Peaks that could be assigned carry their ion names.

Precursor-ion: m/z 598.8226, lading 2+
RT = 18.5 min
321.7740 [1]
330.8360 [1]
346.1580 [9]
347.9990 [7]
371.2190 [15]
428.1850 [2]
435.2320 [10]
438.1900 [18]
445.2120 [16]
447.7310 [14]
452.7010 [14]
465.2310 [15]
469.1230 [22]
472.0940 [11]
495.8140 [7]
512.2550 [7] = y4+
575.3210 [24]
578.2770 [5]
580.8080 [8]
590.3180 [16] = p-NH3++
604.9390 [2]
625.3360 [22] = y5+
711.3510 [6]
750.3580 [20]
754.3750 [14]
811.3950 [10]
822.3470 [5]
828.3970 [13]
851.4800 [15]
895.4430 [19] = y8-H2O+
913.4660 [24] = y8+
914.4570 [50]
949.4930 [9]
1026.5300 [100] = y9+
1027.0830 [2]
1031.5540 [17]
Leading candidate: AVISNSLEAHR
How sure: fairly confident
Elemental formula: C50H85N17O17
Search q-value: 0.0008
Protein: Protein disulfide-isomerase (SAMN05444388_12120, A0A1M5VZ35)
Protein's organism: Flavobacterium johnsoniae
Precursor neutral mass: 1195.631 Da

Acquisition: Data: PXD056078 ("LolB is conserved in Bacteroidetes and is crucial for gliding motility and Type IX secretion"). Taxonomy: Flavobacterium johnsoniae. The enzyme used for digestion was trypsin. The instrument used was timsTOF Pro.